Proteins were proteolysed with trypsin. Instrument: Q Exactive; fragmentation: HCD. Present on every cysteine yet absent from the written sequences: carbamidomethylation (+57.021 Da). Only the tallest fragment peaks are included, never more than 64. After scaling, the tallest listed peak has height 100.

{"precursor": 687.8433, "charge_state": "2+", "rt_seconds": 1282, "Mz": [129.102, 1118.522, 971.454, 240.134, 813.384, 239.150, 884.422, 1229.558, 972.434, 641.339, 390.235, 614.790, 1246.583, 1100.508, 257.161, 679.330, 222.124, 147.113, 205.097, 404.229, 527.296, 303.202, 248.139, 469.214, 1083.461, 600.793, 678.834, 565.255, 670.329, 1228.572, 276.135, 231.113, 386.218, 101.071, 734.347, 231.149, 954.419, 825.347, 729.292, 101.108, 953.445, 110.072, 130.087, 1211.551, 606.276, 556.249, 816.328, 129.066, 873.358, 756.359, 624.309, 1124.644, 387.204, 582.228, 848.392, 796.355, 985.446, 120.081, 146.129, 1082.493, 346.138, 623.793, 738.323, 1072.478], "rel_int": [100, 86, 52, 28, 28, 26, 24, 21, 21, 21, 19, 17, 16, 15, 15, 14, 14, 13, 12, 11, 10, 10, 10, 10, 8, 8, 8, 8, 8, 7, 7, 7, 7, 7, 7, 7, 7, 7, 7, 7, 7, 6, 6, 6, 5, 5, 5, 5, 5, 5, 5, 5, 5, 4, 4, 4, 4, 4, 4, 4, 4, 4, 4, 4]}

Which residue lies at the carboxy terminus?
Lysine, i.e. K.

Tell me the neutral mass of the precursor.
1373.672 Da. Working: subtract the proton mass 1.00728 from the m/z, then multiply by 2.

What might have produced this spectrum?
KQFSAGDNHSGVK, probability 99%

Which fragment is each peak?
101.071 Imm-Q | 101.108 a1 | 110.072 Imm-H | 120.081 Imm-F | 129.066 int. AG | 129.102 y1-H2O | 130.087 y1-NH3 | 147.113 y1 | 239.150 b2-H2O | 240.134 b2-NH3 | 248.139 int. QF-CO | 257.161 b2 | 276.135 int. QF | 303.202 y3 | 386.218 b3-H2O | 387.204 b3-NH3 | 390.235 y4 | 404.229 b3 | 527.296 y5 | 556.249 b11-H2O^2 | 565.255 b11^2 | 606.276 b12-NH3^2 | 614.790 b12^2 | 623.793 y12^2 | 624.309 y6-NH3 | 641.339 y6 | 678.834 prec-H2O^2 | 679.330 prec-NH3^2 | 734.347 b7 | 756.359 y7 | 796.355 y8-NH3 | 813.384 y8 | 848.392 b8 | 884.422 y9 | 953.445 y10-H2O | 954.419 y10-NH3 | 971.454 y10 | 985.446 b9 | 1072.478 b10 | 1100.508 y11-H2O | 1118.522 y11 | 1211.551 b12-NH3 | 1228.572 b12 | 1229.558 y12-NH3 | 1246.583 y12

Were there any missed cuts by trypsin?
Missed cleavages: 1; C-terminal to K1.